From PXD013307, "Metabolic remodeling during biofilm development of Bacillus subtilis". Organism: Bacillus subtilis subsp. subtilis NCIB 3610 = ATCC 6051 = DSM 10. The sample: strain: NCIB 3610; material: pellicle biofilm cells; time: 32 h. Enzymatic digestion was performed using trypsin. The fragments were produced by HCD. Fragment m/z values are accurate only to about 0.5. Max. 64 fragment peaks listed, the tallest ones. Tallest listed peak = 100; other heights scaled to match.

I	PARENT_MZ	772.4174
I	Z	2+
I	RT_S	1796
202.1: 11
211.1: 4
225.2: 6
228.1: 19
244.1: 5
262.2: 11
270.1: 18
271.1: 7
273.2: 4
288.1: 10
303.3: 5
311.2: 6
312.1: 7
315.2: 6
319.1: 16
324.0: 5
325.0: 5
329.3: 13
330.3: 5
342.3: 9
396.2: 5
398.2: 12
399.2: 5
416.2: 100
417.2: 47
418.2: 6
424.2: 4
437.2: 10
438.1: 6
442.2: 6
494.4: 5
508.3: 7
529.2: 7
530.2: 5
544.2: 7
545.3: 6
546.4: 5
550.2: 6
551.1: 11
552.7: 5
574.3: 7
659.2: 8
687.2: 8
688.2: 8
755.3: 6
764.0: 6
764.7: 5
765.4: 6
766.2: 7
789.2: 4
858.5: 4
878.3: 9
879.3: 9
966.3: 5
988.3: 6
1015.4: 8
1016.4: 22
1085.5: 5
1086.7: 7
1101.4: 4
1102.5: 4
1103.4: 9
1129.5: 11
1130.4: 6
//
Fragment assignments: {"262.2": "y2", "319.1": "y3", "416.2": "y4", "529.2": "y5", "659.2": "y12++", "228.1": "b2", "329.3": "b3", "442.2": "b4", "765.4": "b7", "878.3": "b8", "1015.4": "b9", "244.1": "y2-H2O", "398.2": "y4-H2O", "1085.5": "y10-NH3", "211.1": "b2-NH3", "311.2": "b3-H2O", "312.1": "b3-NH3", "424.2": "b4-H2O"}
Sequence: VQTLHGEIHIPGDK - 99%
PTMs: none | Chemical formula: C68H110N20O21 | Theoretical neutral mass: 1542.8154 Da | Precursor error: +3.1 ppm | Cleavages seen: 9 of 13 | From protein: 3-phosphoshikimate 1-carboxyvinyltransferase (aroA, P20691) | Position in protein: 6-19 | Precursor neutral mass: 1542.820 Da | Residues the ladder does not order: V1-Q2, H5-E7, D13-K14